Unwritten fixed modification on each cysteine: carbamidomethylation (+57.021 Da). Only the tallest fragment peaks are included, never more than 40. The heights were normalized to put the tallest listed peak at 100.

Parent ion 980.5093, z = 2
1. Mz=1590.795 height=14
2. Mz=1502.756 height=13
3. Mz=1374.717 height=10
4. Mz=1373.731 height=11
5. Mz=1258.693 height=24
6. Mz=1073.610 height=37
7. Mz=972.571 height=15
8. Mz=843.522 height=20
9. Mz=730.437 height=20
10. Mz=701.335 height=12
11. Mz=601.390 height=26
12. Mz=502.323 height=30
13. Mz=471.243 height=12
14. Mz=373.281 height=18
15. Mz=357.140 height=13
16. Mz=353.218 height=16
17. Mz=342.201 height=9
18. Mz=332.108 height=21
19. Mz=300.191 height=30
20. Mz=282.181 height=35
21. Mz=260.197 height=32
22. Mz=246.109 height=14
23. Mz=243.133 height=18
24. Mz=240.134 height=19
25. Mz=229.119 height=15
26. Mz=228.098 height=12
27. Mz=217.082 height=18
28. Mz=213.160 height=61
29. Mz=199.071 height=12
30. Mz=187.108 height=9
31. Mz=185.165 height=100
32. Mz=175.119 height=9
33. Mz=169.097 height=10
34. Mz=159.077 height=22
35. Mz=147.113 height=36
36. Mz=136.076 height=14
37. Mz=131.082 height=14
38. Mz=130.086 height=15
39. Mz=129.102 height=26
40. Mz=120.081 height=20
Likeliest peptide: LVSASEDGQTELEVEILK - 99%
Formula: C84H142N20O33
Theoretical neutral mass: 1959.0048 Da
Precursor error: -0.4 ppm
Intensity explained: 87%
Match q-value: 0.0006
Peak assignments:
- 129.102: y1-H2O
- 130.086: y1-NH3
- 131.082: int SA-CO
- 147.113: y1
- 159.077: int SA
- 169.097: int VS-H2O
- 185.165: a2
- 187.108: int VS
- 199.071: int SE-H2O
- 213.160: b2
- 217.082: int SE
- 228.098: int SAS-H2O
- 229.119: int EV
- 243.133: int EL
- 246.109: int SAS
- 260.197: y2
- 282.181: b3-H2O
- 300.191: b3
- 332.108: int SED
- 342.201: int LEV
- 353.218: b4-H2O
- 373.281: y3
- 471.243: int ELEV
- 502.323: y4
- 601.390: y5
- 730.437: y6
- 843.522: y7
- 972.571: y8
- 1073.610: y9
- 1258.693: y11
- 1373.731: y12
- 1502.756: y13

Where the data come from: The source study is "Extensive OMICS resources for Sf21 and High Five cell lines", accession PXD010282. The study covers Spodoptera frugiperda and Trichoplusia ni. Recorded for this sample: strain: Sf21; material: cells; extract: tryptic peptides, high pH reversed-phase prefractionated; method: MaxQuant Andromeda peak list, HCD FTMS. Enzyme used for proteolysis: trypsin. These are deconvoluted peaks, so an ion of higher charge, the precursor included, can appear at its 1+ m/z.